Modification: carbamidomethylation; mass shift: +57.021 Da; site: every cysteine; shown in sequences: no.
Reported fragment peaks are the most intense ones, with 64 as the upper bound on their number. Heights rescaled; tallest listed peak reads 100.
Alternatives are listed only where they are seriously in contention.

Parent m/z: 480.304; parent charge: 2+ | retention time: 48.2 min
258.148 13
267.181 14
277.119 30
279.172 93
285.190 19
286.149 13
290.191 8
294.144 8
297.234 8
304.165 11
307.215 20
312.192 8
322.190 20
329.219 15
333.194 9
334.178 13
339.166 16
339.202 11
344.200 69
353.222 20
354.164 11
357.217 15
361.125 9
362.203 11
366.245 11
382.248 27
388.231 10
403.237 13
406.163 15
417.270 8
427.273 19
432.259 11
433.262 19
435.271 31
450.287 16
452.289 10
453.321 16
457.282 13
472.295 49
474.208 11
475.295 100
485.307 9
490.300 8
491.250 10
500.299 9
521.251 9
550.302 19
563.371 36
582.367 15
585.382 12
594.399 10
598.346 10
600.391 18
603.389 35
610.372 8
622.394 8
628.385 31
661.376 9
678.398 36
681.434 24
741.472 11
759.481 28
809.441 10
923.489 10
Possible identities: {"SIGVKPVFL": "almost certain"}
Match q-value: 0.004 | Species: Hordeum vulgare | Observed mass: 958.593 Da
Peaks accounted for:
258.148: b3
279.172: y2
329.219: a4
339.202: b4-H2O
344.200: PVF internal
357.217: b4
382.248: GVKP internal
457.282: y4-H2O
472.295: KPVF internal
475.295: y4
485.307: b5
582.367: b6
603.389: y5
681.434: b7
759.481: y7

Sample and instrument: The sample is from Hordeum vulgare. Recorded for this sample: strain: Morex. Proteins were proteolysed with trypsin. Which instrument? maXis.